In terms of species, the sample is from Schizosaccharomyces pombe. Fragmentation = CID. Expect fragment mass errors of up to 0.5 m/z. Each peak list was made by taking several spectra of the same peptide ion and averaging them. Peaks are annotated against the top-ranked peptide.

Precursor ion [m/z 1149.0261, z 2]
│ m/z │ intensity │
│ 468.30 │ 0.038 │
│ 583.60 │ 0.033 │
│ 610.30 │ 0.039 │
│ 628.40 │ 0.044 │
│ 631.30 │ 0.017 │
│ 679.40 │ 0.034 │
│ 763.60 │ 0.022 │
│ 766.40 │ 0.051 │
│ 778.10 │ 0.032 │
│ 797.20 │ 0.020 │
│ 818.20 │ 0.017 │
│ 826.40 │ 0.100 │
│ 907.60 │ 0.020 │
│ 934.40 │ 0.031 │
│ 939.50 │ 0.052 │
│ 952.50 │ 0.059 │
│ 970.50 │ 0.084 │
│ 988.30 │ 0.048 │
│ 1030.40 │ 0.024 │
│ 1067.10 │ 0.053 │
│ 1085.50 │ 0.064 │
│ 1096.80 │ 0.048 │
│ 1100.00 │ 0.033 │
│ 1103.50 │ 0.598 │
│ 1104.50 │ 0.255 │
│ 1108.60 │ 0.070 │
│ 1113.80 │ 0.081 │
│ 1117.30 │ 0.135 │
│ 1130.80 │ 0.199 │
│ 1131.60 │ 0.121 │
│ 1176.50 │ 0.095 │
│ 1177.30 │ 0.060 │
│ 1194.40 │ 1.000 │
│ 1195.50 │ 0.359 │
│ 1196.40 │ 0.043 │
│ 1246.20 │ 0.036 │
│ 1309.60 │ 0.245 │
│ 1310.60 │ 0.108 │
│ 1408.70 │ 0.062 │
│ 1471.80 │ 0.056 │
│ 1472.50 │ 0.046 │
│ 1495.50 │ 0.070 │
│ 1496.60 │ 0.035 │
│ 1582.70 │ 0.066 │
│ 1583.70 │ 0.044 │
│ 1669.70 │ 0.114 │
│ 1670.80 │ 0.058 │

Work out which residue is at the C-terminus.
That is lysine (K).

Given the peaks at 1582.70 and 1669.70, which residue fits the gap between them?
Here the gap is 87.00, a match for serine (S) with its residue mass of 87.03.

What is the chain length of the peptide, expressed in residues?
Residue count: 23.

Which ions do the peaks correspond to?
468.30 y4, 826.40 y7 +NED, 939.50 y8 +I, 1194.40 y11 +PGT, 1309.60 y12 +D, 1408.70 y13 +V, 1582.70 y15 +SS, 1669.70 y16 +S, 1113.80 y22++, 628.40 b7, 1103.50 b12, 1471.80 b16, 1176.50 y11-H2O, 610.30 b7-H2O, 970.50 b11-H2O, 1085.50 b12-H2O, 1104.50 b12 isotope, 1177.30 y11-H2O isotope, 1195.50 y11 isotope, 1310.60 y12 isotope, 1583.70 y15 isotope, 1670.80 y16 isotope

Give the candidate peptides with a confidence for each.
- APASTTVSSSVDPGTINEDSSM[Oxidation]K | 99%